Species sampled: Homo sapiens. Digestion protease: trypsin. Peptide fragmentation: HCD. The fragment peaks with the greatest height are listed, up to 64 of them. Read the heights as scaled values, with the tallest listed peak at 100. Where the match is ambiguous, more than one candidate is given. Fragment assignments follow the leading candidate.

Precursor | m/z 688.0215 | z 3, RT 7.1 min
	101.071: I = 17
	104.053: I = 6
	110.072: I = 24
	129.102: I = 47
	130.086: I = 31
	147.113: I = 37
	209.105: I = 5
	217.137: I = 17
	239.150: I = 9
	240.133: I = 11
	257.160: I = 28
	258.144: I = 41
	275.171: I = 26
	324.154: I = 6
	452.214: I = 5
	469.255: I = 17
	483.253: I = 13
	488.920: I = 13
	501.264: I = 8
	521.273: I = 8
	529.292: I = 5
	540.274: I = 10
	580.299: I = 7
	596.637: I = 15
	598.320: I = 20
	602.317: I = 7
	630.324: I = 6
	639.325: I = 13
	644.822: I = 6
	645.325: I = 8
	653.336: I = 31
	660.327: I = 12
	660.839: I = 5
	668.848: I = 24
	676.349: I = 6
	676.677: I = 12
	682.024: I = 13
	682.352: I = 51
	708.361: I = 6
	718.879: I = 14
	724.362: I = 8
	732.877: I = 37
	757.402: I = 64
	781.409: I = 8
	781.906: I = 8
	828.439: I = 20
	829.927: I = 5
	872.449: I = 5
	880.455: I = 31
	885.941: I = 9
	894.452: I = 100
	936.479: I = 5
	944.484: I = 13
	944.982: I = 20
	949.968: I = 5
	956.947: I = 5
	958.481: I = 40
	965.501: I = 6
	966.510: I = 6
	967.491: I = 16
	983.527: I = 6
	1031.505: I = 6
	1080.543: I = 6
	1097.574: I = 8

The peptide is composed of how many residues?
17 residues long.

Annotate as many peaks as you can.
- y1 +K, 147.113
- y2 +Q, 275.171
- y4 +PE, 501.264
- y5 +P, 598.320
- y8 +TRQ, 983.527
- y9 +N, 1097.574
- y11++ +AH, 653.336
- b4, 529.292
- b6 +ID, 757.402
- b7 +A, 828.439
- b8 +H, 965.501
- b8++, 483.253
- b9++ +N, 540.274
- b11++ +TR, 668.848
- b12++ +Q, 732.877
- b13++ +P, 781.409
- b14++ +P, 829.927
- b15++ +E, 894.452
- b16++ +Q, 958.481
- y1-H2O, 129.102
- y1-NH3, 130.086
- y2-H2O, 257.160
- y2-NH3, 258.144
- y6-H2O, 708.361
- y9-NH3, 1080.543
- y11-NH3++, 644.822
- b12-NH3++, 724.362
- b15-NH3++, 885.941
- b16-NH3++, 949.968
- a2, 217.137
- p-H2O+++, 682.024
- p-NH3+++, 682.352
- internal AH, 209.105
- internal PPE, 324.154
- internal QPPE, 452.214
- Q immonium, 101.071
- M immonium, 104.053
- H immonium, 110.072
- y11-NH3++ iso1, 645.325
- b13++ iso1, 781.906
- b8 iso1, 966.510

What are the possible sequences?
#1 MLQRIDAHNTRQPPEQK	good